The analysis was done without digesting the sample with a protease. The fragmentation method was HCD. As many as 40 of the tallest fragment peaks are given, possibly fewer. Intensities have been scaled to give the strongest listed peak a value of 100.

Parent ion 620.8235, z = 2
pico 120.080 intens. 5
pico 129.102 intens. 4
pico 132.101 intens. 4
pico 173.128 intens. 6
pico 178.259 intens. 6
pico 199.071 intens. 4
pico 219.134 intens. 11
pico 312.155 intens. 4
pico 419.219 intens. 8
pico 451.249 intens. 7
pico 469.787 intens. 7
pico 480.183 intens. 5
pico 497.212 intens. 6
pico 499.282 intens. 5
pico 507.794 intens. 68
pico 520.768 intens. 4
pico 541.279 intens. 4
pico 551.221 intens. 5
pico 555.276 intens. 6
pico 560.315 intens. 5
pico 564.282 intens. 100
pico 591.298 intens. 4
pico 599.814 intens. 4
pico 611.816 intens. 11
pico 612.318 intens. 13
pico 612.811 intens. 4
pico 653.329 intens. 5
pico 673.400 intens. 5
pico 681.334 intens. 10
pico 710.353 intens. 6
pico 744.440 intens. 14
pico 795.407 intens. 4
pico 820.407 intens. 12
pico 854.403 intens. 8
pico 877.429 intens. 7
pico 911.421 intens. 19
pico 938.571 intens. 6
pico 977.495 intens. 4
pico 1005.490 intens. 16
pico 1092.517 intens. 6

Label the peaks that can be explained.
132.101  y1
219.134  y2
560.315  y5
673.400  y6
744.440  y7
507.794  y9++
497.212  b4
681.334  b6
419.219  b7++
555.276  b10++
499.282  y9-NH3++
480.183  b4-NH3
551.221  b5-NH3
820.407  b7-NH3
877.429  b8-NH3
1005.490  b9-NH3
1092.517  b10-NH3
199.071  a2
611.816  p-H2O++
612.318  p-H2O++ 13C

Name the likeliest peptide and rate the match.
1) [Gln->pyro-Glu]-QDNRALRGQSL | 99%

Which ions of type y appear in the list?
y1, y2, y5, y6, y7 and y9.

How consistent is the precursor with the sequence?
The m/z should be 620.8233 in theory, so the error is +0.4 ppm.

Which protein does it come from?
Histone-lysine N-methyltransferase, H3 lysine-79 specific (DOT1L, Q8TEK3), residues 587 to 597.